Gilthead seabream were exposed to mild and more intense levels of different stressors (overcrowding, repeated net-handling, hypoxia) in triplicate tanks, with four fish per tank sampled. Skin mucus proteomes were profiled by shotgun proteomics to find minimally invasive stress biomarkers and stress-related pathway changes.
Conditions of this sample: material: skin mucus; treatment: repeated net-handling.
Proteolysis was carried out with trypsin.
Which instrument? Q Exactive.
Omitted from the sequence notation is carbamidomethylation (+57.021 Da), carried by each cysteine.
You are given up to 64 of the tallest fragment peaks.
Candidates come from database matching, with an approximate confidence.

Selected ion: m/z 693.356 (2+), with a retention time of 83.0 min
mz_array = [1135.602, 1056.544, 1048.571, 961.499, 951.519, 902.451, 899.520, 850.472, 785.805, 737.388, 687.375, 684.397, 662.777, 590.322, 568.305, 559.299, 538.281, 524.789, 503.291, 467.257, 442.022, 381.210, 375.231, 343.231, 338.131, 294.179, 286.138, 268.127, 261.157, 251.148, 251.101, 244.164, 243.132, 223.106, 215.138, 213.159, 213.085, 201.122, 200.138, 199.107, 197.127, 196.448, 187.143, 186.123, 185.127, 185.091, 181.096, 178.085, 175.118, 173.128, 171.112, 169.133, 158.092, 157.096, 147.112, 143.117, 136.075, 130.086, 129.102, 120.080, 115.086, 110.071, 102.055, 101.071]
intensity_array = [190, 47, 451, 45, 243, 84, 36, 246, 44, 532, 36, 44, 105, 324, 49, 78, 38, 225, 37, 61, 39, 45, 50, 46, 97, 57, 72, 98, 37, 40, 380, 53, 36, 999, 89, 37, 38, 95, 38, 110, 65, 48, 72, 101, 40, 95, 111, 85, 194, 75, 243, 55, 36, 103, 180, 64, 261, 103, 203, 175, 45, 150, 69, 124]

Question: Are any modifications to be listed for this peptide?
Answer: None.

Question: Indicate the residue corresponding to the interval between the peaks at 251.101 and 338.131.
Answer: Gap: 87.030 | Match: serine (S) | Residue mass: 87.032

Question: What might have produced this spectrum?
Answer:
  SYSPTLFSQTVR [firm]

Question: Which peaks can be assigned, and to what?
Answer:
mz,ion
223.11,a2
737.39,y6
1048.57,y9
251.10,b2
590.32,y5
136.08,Y immonium
850.47,y7
951.52,y8
171.11,int PT-CO
524.79,y9^2
175.12,y1
1135.60,y10
120.08,F immonium
101.07,Q immonium
181.10,int PT-H2O
199.11,int PT
157.10,int SP-CO
268.13,int SPT-H2O
338.13,b3
185.09,int SP
201.12,int TV
215.14,int TL
559.30,y10-H2O^2
173.13,int TV-CO
286.14,int SPT
187.14,int TL-CO
197.13,int TL-H2O
467.26,y8-H2O^2
375.23,y3
568.31,y10^2
261.16,int LF
503.29,y4
158.09,y1-NH3